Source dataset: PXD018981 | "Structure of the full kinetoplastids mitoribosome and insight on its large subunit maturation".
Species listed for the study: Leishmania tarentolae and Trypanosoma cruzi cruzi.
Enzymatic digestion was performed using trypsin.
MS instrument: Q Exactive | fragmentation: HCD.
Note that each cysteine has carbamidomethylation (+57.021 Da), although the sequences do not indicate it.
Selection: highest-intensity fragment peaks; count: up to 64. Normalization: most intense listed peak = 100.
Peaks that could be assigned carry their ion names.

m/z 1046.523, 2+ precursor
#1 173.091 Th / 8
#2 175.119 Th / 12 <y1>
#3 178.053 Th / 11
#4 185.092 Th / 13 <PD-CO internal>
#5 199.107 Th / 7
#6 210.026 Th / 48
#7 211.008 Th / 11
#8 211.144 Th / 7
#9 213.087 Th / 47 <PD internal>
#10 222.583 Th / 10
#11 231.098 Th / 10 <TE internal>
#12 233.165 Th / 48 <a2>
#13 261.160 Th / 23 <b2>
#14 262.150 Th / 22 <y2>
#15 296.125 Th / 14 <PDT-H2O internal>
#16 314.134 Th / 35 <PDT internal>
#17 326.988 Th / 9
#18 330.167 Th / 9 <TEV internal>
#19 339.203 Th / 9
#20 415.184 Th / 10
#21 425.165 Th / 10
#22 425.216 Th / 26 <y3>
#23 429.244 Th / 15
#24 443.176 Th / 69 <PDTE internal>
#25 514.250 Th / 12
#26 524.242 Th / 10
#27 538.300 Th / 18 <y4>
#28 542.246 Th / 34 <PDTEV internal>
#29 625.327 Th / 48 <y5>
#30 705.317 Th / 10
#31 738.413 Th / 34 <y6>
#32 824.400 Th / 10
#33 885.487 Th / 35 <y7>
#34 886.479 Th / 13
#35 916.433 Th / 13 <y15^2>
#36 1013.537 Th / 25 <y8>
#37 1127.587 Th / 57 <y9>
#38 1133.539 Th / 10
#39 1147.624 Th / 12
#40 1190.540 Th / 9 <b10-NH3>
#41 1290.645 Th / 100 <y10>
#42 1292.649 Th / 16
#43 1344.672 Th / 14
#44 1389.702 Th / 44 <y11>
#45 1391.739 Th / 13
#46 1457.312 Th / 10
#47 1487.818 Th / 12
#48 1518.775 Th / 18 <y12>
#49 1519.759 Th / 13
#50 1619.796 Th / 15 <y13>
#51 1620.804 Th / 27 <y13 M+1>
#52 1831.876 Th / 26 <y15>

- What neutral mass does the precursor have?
  That works out to 2091.031 Da: (m/z − 1.00728) × 2.

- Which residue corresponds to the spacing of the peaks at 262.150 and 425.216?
  With a residue mass of 163.063, tyrosine (Y) matches the gap of 163.066.

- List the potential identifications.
  LFPDTEVYNQFLSLYSR
Est. probability: 99%
Competing matches: nothing close

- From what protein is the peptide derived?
  Kinetoplast polyadenylation/uridylation factor 1 (LtaPh_1800100, A0A640KEI5, Leishmania tarentolae), residues 665 to 681.

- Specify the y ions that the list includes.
  y1, y2, y3, y4, y5, y6, y7, y8, y9, y10, y11, y12, y13 and y15.

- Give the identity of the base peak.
  For m/z 1290.645, the assignment is y10: the last 10 residues (YNQFLSLYSR), charge 1+.

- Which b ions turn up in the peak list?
  b2.